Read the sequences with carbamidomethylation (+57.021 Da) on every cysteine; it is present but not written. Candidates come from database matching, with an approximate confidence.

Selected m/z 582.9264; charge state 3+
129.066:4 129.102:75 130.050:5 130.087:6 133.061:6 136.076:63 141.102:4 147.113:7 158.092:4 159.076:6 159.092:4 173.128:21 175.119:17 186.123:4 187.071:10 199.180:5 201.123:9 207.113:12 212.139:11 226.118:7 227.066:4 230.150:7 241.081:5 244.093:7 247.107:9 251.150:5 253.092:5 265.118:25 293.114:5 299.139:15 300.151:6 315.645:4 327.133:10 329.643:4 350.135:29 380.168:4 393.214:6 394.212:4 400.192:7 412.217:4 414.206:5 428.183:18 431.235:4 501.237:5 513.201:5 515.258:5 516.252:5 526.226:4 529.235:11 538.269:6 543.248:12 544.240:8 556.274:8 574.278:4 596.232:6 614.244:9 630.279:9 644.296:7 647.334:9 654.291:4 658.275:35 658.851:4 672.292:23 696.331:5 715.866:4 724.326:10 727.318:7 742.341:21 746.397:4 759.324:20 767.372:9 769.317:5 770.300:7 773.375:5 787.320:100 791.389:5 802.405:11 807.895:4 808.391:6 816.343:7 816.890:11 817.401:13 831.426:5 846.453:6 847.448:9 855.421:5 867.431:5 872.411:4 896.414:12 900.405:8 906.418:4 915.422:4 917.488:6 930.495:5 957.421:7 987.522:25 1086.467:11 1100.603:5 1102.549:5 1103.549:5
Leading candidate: LEGNM(ox)NEALEYYER
Probability correct: 90%
PTMs: oxidation on M5
Molecular formula: C74H111N19O28S
Theoretical neutral mass: 1745.7567 Da
Mass error: +0.4 ppm
Cleavages seen: 6 of 13
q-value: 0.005
Taxon: Homo sapiens
Assignments: 136.08 = Y immonium, 158.09 = y1-NH3, 175.12 = y1, 300.15 = b3, 315.65 = y4++, 380.17 = y5++, 414.21 = b4, 630.28 = y4, 658.28 = y10-H2O++, 724.33 = y11++, 759.32 = y5, 872.41 = y6

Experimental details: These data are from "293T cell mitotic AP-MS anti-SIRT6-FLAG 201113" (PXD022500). In terms of species, the sample is from Homo sapiens. Paclitaxel-arrested 293T cells lysed, anti-FLAG immunoprecipitation, SDS-PAGE, in-gel tryptic digestion; nano-LC C18 120 min gradient, Q Exactive HF-X DDA, ion trap CID MS/MS; Sequest HT/Proteome Discoverer and SAINT scoring. Conditions of this sample: strain: HEK293T; material: cells; treatment: paclitaxel (mitotic arrest); time: mitosis; medium: DMEM with 10% fetal bovine serum; extract: anti-FLAG immunoprecipitation, in-gel digest. Proteolytic enzyme: trypsin. MS/MS fragmentation: HCD.